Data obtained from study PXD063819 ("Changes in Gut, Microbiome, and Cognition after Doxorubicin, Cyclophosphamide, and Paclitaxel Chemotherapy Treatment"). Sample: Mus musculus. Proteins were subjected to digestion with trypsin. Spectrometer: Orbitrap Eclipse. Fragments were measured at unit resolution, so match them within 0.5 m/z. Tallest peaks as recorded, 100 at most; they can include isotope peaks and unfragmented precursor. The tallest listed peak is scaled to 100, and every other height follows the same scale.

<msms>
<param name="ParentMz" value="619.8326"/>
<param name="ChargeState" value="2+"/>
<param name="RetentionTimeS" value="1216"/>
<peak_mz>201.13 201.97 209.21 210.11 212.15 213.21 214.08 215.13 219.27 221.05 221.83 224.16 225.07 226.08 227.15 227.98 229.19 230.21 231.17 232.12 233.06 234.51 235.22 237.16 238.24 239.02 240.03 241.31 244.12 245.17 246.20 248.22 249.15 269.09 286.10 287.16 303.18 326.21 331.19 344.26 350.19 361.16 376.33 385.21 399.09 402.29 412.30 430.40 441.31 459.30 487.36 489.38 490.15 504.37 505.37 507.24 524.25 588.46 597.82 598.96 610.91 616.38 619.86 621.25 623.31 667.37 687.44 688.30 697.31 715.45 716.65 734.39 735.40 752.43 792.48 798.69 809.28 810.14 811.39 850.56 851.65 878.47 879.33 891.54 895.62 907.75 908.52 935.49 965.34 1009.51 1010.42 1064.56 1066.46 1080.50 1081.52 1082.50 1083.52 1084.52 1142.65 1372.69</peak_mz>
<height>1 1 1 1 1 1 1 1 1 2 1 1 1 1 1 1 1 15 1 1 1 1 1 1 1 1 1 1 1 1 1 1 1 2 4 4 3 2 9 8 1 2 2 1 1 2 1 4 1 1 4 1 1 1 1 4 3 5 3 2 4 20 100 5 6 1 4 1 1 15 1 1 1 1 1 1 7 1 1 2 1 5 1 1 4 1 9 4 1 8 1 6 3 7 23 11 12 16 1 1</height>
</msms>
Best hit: [TMT6plex]-TVGEVYGER
Probability: 99%
Modified residues: a TMT 6/10/11-plex tag on the N-terminus
Calculated monoisotopic mass: 1237.6506 Da
Precursor error: +0.1 ppm
Intensity explained: 32%
Observed mass: 1237.651 Da
Residues the ladder does not order: none
What each peak is: y3 at 361.16 | y4 at 524.25 | y5 at 623.31 | y6 at 752.43 | y7 at 809.28 | y8 at 908.52 | b1 at 331.19 | b2 at 430.40 | b3 at 487.36 | b4 at 616.38 | b5 at 715.45 | b6 at 878.47 | b7 at 935.49 | b8 at 1064.56 | y2-H2O at 286.10 | y2-NH3 at 287.16 | y4-NH3 at 507.24 | y6-H2O at 734.39 | b2-H2O at 412.30 | b5-H2O at 697.31 | a1 at 303.18 | a2 at 402.29 | a3 at 459.30 | a5 at 687.44 | p-H2O++ at 610.91 | b5 iso1 at 716.65 | y7 iso1 at 810.14 | b6 iso1 at 879.33